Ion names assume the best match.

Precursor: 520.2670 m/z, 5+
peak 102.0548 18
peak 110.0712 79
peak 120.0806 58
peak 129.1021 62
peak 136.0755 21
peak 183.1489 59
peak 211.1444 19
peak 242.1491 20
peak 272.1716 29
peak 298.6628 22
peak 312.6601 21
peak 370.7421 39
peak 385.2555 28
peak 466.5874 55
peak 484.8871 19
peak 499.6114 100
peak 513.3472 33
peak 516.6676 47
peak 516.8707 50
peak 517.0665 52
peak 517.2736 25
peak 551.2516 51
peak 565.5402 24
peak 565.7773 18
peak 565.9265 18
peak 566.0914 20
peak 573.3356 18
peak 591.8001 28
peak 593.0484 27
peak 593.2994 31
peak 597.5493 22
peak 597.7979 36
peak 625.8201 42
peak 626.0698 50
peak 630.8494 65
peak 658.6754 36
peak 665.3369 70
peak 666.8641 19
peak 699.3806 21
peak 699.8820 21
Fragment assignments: E immonium 102.05, H immonium 110.07, F immonium 120.08, Y immonium 136.08, a2 183.15, b2 211.14, y2 272.17, b5²⁺ 312.66, y7²⁺ 370.74, y3 385.26, y12³⁺ 466.59, b12³⁺ 484.89, y13³⁺ 499.61, y4 513.35, parent-H2O⁵⁺ 516.67, parent-H2O⁵⁺ isotope 516.87, parent-H2O⁵⁺ 2nd isotope 517.07, b9²⁺ 551.25, y10²⁺ 573.34, y11²⁺ 630.85, y17³⁺ 658.68, y12²⁺ 699.38, y12²⁺ isotope 699.88
Candidates:
* PIEFHSFQDVHDLYEGGIKLPR, 0.90
Mods: none; Calculated mass: 2596.3074 Da; Precursor mass error: -3.4 ppm; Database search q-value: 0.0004; Observed mass: 2596.299 Da; Cleavage: one end was not made by the enzyme

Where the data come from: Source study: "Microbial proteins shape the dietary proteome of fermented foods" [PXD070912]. Peptides were produced with trypsin as the protease. The measurements used Orbitrap Exploris 480 as the mass spectrometer and HCD for fragmentation.